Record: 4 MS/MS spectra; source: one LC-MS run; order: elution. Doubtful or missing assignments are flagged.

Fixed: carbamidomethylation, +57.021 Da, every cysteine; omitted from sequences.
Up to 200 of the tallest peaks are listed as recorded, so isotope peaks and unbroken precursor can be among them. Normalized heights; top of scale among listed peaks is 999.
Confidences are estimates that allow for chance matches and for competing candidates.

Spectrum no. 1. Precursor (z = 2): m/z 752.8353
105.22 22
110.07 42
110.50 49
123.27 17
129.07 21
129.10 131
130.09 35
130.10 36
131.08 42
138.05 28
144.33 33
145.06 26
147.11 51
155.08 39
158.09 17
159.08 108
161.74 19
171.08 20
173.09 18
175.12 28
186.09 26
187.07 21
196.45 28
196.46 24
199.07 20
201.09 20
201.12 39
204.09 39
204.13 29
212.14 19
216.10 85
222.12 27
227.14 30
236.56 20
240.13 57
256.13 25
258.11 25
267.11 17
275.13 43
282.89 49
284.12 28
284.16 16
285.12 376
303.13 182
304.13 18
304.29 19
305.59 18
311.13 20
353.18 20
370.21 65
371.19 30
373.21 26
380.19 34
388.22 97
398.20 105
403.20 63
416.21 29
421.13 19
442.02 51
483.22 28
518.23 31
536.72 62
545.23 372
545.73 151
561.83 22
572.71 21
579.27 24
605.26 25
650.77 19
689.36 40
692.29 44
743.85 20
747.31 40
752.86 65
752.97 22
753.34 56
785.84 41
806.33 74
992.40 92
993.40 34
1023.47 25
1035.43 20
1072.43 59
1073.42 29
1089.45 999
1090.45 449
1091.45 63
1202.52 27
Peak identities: 175.12 (y1 +R), 403.20 (y3 +NN), 518.23 (y4 +D), 605.26 (y5 +S), 692.29 (y6 +S), 806.33 (y7 +N), 992.40 (y9 +GE), 1089.45 (y10 +P), 545.23 (y10 2+), 1202.52 (y11 +I), 159.08 (b2 +SA), 216.10 (b3 +G), 303.13 (b4 +S), 416.21 (b5 +I), 158.09 (y1-NH3), 1072.43 (y10-NH3), 536.72 (y10-NH3 2+), 285.12 (b4-H2O), 398.20 (b5-H2O), 131.08 (a2), 275.13 (a4), 388.22 (a5), 129.07 (internal AG), 145.06 (internal GS), 155.08 (internal PG), 187.07 (internal GE), 201.12 (internal SI), 284.12 (internal PGE), 304.13 (b4 M+1), 545.73 (y10 2+ M+1), 993.40 (y9 M+1), 1090.45 (y10 M+1), 1091.45 (y10 M+2)
Suggested sequence: SAGSIPGENSSDNNR [0.99]

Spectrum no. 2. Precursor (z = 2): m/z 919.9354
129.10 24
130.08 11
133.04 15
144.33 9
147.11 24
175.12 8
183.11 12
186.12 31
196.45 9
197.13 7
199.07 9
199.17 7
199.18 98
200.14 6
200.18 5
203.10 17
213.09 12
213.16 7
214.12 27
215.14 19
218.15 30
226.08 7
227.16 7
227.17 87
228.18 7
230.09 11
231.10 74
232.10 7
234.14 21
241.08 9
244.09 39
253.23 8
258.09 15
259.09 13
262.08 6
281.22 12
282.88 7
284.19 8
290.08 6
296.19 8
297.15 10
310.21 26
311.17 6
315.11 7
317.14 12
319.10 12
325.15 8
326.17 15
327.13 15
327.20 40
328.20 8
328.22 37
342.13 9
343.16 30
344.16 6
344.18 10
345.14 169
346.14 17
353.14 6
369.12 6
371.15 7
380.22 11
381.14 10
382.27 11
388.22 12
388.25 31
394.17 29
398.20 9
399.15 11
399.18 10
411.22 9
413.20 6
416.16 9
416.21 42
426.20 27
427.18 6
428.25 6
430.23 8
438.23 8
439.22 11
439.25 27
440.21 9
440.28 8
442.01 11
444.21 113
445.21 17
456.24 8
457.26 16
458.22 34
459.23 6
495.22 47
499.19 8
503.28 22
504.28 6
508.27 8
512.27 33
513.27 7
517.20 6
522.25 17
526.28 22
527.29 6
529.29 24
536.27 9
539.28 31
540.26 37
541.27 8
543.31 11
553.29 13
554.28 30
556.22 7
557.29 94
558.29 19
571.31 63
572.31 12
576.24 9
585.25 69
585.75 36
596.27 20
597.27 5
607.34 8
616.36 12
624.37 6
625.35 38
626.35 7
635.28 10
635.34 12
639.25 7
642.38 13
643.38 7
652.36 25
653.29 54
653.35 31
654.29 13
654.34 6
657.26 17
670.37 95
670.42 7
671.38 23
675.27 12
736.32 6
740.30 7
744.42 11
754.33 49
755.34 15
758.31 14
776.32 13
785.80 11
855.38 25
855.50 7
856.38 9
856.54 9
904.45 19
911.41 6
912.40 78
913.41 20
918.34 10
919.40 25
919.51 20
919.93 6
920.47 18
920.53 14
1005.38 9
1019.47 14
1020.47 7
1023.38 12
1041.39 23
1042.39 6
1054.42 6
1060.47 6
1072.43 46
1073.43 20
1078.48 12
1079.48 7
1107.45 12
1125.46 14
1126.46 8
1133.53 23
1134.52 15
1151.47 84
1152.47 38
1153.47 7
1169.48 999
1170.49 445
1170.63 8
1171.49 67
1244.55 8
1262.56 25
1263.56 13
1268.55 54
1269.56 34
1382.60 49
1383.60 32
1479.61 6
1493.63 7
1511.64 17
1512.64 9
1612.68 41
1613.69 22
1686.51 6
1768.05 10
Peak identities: 147.11 (y1 +K), 234.14 (y2 +S), 394.17 (y3 +C), 495.22 (y4 +T), 596.27 (y5 +T), 653.29 (y6 +G), 754.33 (y7 +T), 855.38 (y8 +T), 912.40 (y9 +G), 1072.43 (y10 +C), 1169.48 (y11 +P), 585.25 (y11 2+), 1268.55 (y12 +V), 1382.60 (y13 +N), 1511.64 (y14 +E), 1612.68 (y15 +T), 227.17 (b2 +II), 328.22 (b3 +T), 457.26 (b4 +E), 571.31 (b5 +N), 670.37 (b6 +V), 129.10 (y1-H2O), 130.08 (y1-NH3), 635.28 (y6-H2O), 736.32 (y7-H2O), 1054.42 (y10-H2O), 1151.47 (y11-H2O), 576.24 (y11-H2O 2+), 1493.63 (y14-H2O), 310.21 (b3-H2O), 439.25 (b4-H2O), 553.29 (b5-H2O), 554.28 (b5-NH3), 652.36 (b6-H2O), 653.35 (b6-NH3), 199.18 (a2), 543.31 (a5), 642.38 (a6), 911.41 (p-NH3 2+), 919.93 (p 2+), 186.12 (internal NV-CO), 197.13 (internal VP), 203.10 (internal TT), 213.09 (internal TE-H2O), 214.12 (internal NV), 215.14 (internal IT), 226.08 (internal EN-H2O), 230.09 (internal PC-CO), 231.10 (internal TE), 244.09 (internal EN), 258.09 (internal PC), 262.08 (internal TC), 311.17 (internal NVP), 315.11 (internal PCG), 317.14 (internal GTTG), 319.10 (internal CGT), 325.15 (internal ENV-H2O), 326.17 (internal ITE-H2O), 327.13 (internal TEN-H2O), 343.16 (internal ENV), 344.18 (internal ITE), 345.14 (internal TEN), 416.16 (internal PCGT), 440.21 (internal ENVP), 444.21 (internal TENV), 458.22 (internal ITEN), 517.20 (internal PCGTT), 133.04 (immonium C(cam)), 200.18 (a2 M+1), 228.18 (b2 M+1), 232.10 (internal TE M+1), 344.16 (internal ENV M+1), 346.14 (internal TEN M+1), 445.21 (internal TENV M+1), 459.23 (internal ITEN M+1), 572.31 (b5 M+1), 585.75 (y11 2+ M+1), 597.27 (y5 M+1), 643.38 (a6 M+1), 654.29 (y6 M+1), 671.38 (b6 M+1), 755.34 (y7 M+1), 856.38 (y8 M+1), 913.41 (y9 M+1), 1073.43 (y10 M+1), 1152.47 (y11-H2O M+1), 1153.47 (y11-H2O M+2), 1170.49 (y11 M+1), 1171.49 (y11 M+2), 1269.56 (y12 M+1), 1383.60 (y13 M+1), 1512.64 (y14 M+1), 1613.69 (y15 M+1)
Suggested sequence: IITENVPCGTTGTTCSK [0.99]

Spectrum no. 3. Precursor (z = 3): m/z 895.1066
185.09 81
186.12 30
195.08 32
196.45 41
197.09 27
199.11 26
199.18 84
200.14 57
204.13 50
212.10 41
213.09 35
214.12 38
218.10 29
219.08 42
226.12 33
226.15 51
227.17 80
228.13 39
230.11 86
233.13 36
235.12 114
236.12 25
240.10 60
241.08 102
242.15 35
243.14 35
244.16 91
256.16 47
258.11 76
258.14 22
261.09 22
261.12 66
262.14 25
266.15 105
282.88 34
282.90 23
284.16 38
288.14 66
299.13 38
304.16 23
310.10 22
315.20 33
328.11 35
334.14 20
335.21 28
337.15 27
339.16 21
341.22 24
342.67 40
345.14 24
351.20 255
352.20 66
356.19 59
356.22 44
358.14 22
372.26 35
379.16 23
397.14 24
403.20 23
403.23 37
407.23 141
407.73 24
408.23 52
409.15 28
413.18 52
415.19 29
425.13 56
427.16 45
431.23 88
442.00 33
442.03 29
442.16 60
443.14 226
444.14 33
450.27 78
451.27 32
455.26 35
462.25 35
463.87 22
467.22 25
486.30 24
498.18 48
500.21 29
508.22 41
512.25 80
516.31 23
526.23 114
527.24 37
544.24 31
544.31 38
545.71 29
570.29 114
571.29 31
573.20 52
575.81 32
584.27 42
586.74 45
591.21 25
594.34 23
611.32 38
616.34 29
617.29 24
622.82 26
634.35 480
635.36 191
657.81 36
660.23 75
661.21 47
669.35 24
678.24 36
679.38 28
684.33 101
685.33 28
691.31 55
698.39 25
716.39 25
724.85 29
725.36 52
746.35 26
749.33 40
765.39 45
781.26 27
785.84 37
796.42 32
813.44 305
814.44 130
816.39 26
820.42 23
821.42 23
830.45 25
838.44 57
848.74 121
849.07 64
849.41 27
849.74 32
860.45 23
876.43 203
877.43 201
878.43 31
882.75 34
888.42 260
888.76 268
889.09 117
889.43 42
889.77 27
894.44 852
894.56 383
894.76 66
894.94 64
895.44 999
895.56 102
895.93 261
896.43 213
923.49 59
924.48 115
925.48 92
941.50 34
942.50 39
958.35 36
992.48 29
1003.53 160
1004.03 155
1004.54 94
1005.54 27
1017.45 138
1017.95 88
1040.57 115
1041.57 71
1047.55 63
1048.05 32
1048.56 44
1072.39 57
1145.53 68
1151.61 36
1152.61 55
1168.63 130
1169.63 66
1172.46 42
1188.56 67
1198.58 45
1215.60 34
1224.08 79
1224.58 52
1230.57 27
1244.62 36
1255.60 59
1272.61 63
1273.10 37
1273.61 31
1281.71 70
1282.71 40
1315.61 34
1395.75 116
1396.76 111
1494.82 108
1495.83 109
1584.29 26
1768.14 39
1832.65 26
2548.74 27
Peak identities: 244.16 (y2 +PK), 372.26 (y3 +K), 486.30 (y4 +N), 716.39 (y6 +TE), 813.44 (y7 +P), 407.23 (y7 2+), 941.50 (y8 +Q), 1040.57 (y9 +V), 1168.63 (y10 +Q), 1281.71 (y11 +I), 1395.75 (y12 +N), 1494.82 (y13 +V), 1003.53 (y18 2+), 258.11 (b2 +QE), 345.14 (b3 +S), 591.21 (b5 +DM), 678.24 (b6 +S), 226.15 (y2-H2O), 796.42 (y7-NH3), 923.49 (y8-H2O), 924.48 (y8-NH3), 462.25 (y8-H2O 2+), 1151.61 (y10-NH3), 575.81 (y10-H2O 2+), 240.10 (b2-H2O), 241.08 (b2-NH3), 328.11 (b3-NH3), 442.16 (b4-H2O), 443.14 (b4-NH3), 573.20 (b5-H2O), 660.23 (b6-H2O), 661.21 (b6-NH3), 958.35 (b9-H2O), 1072.39 (b10-H2O), 230.11 (a2), 299.13 (internal PSN), 341.22 (internal IQV), 356.19 (internal NIQ), 413.18 (internal PSNN), 415.19 (internal SNNV), 455.26 (internal VNIQ), 512.25 (internal PSNNV), 570.29 (internal PTENK), 611.32 (internal PSNNVV), 407.73 (y7 2+ M+1), 444.14 (b4-NH3 M+1), 571.29 (internal PTENK M+1), 814.44 (y7 M+1), 925.48 (y8-NH3 M+1), 942.50 (y8 M+1), 1004.03 (y18 2+ M+1), 1004.54 (y18 2+ M+2), 1041.57 (y9 M+1), 1169.63 (y10 M+1), 1282.71 (y11 M+1), 1396.76 (y12 M+1), 1495.83 (y13 M+1)
Suggested sequence: QESDMSPSNNVVNIQVQPTENKPK [0.90]

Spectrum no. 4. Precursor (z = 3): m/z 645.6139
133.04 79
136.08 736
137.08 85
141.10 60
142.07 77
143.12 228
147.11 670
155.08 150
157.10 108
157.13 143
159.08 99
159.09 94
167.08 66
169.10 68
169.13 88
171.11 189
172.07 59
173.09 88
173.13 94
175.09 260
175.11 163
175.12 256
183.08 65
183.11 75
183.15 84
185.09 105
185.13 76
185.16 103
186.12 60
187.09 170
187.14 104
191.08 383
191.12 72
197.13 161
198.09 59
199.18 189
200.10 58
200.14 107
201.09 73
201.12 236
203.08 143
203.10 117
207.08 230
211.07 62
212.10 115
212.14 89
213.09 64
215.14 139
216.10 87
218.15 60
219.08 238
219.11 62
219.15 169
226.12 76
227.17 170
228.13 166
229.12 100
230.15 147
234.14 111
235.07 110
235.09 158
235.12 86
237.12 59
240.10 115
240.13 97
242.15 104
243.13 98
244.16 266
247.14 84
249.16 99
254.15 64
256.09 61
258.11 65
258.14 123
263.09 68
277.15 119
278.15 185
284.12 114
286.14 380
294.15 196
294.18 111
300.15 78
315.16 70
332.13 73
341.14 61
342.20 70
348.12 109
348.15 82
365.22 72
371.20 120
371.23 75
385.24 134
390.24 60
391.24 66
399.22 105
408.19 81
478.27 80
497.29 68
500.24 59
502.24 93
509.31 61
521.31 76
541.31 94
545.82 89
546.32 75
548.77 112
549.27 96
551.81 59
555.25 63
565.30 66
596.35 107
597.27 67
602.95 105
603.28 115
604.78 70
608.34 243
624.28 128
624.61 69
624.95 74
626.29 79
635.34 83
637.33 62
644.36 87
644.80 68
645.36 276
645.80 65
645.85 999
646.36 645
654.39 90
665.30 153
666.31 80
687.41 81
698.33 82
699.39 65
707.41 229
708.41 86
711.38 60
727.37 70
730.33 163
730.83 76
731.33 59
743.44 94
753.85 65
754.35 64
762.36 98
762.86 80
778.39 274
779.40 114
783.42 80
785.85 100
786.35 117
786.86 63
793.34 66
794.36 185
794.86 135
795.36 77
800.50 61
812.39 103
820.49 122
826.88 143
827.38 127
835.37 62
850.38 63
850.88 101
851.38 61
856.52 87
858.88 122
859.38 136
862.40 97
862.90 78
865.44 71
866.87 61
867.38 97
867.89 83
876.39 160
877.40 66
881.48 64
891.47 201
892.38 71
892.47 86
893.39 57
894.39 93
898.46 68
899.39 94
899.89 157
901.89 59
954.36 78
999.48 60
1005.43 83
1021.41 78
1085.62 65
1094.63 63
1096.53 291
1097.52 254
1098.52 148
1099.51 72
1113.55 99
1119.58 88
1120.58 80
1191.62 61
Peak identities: 147.11 (y1 +K), 278.15 (y2 +M), 391.24 (y3 +L), 478.27 (y4 +S), 730.33 (y12 2+), 794.36 (y13 2+ +Q), 858.88 (y14 2+ +E), 894.39 (y15 2+ +A), 219.08 (b2 +M[Oxidation]A), 348.12 (b3 +E), 698.33 (y12-CH4SO 2+), 762.36 (y13-CH4SO 2+), 785.85 (y13-NH3 2+), 826.88 (y14-CH4SO 2+), 862.40 (y15-CH4SO 2+), 155.08 (b2-CH4SO), 284.12 (b3-CH4SO), 191.08 (a2), 624.28 (p-CH4SO 3+), 136.08 (immonium Y), 137.08 (immonium Y M+1), 624.61 (p-CH4SO 3+ M+1), 624.95 (p-CH4SO 3+ M+2), 730.83 (y12 2+ M+1), 731.33 (y12 2+ M+2), 762.86 (y13-CH4SO 2+ M+1), 786.35 (y13-NH3 2+ M+1), 786.86 (y13-NH3 2+ M+2), 794.86 (y13 2+ M+1), 795.36 (y13 2+ M+2), 827.38 (y14-CH4SO 2+ M+1), 859.38 (y14 2+ M+1), 862.90 (y15-CH4SO 2+ M+1)
Suggested sequence: M[Oxidation]AEQAERYEDM[Oxidation]ASLMK [0.60] / M[Oxidation]AEQAERYEDMASLM[Oxidation]K [0.30]
These differ only in where the modification sits.

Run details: Species of origin: Sparus aurata. Experimental condition: material: skin mucus; treatment: hypoxia. Cleaved with trypsin. These spectra were measured on Q Exactive.